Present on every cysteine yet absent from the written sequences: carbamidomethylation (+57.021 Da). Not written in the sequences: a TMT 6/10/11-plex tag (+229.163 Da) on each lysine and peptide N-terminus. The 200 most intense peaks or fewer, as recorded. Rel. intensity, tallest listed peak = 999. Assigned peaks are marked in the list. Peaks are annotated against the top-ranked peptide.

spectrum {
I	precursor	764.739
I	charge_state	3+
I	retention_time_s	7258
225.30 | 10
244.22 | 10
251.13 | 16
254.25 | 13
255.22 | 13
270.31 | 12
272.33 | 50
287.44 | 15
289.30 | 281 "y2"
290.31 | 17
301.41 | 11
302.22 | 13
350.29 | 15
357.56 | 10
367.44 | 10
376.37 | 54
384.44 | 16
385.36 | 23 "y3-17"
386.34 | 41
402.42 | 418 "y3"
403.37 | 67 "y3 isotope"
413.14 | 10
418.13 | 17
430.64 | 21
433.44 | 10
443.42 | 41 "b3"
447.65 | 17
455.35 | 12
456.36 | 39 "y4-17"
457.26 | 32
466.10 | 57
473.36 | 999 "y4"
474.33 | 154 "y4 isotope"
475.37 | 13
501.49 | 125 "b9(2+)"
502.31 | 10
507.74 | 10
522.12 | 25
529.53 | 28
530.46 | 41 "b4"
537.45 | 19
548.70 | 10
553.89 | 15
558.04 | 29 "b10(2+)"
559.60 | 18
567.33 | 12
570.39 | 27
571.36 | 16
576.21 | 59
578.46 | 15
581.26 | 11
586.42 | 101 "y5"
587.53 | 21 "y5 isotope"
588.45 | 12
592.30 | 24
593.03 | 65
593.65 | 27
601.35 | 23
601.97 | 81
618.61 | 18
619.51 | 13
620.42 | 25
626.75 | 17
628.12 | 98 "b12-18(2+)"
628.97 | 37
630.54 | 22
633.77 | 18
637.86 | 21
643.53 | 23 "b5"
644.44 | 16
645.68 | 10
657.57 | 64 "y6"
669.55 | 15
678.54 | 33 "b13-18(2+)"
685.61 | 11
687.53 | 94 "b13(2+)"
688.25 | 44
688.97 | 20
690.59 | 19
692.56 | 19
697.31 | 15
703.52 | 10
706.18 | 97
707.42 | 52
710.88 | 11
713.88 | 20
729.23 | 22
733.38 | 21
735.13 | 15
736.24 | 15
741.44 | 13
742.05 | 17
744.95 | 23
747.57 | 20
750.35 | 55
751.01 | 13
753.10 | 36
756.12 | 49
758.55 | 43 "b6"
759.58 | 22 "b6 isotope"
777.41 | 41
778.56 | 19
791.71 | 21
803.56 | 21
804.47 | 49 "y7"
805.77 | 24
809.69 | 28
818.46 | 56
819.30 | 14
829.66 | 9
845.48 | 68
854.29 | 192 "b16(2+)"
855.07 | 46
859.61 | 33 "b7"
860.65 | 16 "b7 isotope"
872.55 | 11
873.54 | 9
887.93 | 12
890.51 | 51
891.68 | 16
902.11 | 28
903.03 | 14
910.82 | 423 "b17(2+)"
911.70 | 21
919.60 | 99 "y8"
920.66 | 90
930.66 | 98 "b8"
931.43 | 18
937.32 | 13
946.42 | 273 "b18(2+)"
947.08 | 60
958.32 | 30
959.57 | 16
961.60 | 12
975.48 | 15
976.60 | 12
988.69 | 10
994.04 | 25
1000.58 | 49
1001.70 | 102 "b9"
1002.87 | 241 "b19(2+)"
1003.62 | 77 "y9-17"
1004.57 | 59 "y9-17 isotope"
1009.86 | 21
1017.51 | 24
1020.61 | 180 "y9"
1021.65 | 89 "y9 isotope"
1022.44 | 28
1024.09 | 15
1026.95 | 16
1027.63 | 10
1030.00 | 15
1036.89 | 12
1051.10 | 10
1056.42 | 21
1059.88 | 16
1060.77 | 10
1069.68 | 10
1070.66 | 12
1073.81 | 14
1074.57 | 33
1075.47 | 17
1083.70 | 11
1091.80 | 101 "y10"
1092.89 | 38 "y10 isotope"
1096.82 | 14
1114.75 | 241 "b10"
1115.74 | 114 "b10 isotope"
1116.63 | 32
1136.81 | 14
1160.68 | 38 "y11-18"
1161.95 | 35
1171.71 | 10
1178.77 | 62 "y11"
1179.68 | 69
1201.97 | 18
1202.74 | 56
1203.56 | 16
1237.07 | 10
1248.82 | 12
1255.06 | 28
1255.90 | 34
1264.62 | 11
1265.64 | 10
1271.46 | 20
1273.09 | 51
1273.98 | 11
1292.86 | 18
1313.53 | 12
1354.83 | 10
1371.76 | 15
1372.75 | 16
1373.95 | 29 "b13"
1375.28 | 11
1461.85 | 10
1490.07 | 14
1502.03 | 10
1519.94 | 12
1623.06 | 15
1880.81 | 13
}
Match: AAASLDTAALSATDM[Oxidation]ALALNR - very strong
Modifications: oxidation on M15 | Matched intensity: 59% | Cleavages seen: 17 of 20 | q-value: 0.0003 | Protein: Ryanodine receptor 2 (Ryr2, E9Q401) | Protein positions: 2497-2517 | Taxon: Mus musculus | Neutral mass: 2291.195 Da | Order not fixed by the main ion series: A1-A3, N20-R21

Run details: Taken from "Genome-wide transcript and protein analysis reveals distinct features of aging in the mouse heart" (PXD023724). The sample originates from Mus musculus. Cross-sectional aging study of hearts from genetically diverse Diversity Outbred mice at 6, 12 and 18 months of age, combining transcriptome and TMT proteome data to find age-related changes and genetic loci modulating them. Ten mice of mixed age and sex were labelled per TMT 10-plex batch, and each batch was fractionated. Sample conditions: strain: Diversity Outbred; material: heart; mixed in run: 10 mice of ages 6, 12 and 18 months, both sexes. Digested with trypsin. Instrument used: Orbitrap Fusion. Fragmentation used: CID. Fragment m/z values are accurate only to about 0.5.